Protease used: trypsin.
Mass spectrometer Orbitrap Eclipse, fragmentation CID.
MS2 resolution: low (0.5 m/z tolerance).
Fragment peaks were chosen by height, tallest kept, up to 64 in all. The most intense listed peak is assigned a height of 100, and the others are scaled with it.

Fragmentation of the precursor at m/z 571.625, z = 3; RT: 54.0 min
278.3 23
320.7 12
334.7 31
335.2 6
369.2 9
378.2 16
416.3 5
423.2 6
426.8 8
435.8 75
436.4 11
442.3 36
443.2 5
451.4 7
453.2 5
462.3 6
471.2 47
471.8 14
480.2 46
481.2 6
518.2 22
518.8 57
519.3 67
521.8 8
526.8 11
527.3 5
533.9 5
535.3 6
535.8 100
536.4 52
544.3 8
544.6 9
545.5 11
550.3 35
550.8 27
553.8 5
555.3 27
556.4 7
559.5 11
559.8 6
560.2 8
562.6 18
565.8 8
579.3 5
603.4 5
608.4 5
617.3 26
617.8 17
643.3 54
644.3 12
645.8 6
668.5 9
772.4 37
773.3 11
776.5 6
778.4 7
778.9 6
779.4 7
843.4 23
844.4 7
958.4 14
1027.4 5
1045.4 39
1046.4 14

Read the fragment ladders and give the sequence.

The precursor at m/z 571.625 with charge 3+ has a neutral mass of 1711.853 Da.

The y-ion series, read from the C-terminus, with a start of 19.018 (water plus a proton):
y 423.2: +404.2 = a gap (residues unknown)
y 480.2: +57.0 = G
y 643.3: +163.1 = Y
y 772.4: +129.1 = E
y 843.4: +71.0 = A
y 958.4: +115.0 = D
y 1045.4: +87.0 = S
From the last y ion to the intact peptide (MH+): 667.5 = a gap (residues unknown)

From a start of one proton (1.007), the b ions read from the N-terminal end:
b1 442.3: +441.3 = H with the terminal +304.21
b2 555.3: +113.0 = L/I
b3 668.5: +113.2 = L/I

Result: [TMTpro]-HLLSDAEYG[404.2], incomplete where a mass is shown. Any L could be I.

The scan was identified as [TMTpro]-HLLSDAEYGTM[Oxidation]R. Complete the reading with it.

- TM[Oxidation]R: calculated 404.184, observed 404.2
Calculated mass 1711.852 Da; observed 1711.853 Da.

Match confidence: 99%
Fragment matches: 535.8 is b7++; 435.8 is b5++; 643.3 is y5; 471.2 is b6++; 480.2 is y4; 1045.4 is y9; 772.4 is y6; 442.3 is b1; 334.7 is b3++; 555.3 is b2; 617.3 is b8++; 278.3 is b2++; 843.4 is y7; 378.2 is b4++ or y6-NH3++; 1046.4 is y9 isotope; 958.4 is y8; 644.3 is y5 isotope; 526.8 is b7-H2O++; 773.3 is y6 isotope; 668.5 is b3; 556.4 is b2 isotope; 844.4 is y7 isotope; 645.8 is b9++; 423.2 is y3; 481.2 is y4 isotope; 1027.4 is y9-H2O; 608.4 is b8-H2O++; 443.2 is b1 isotope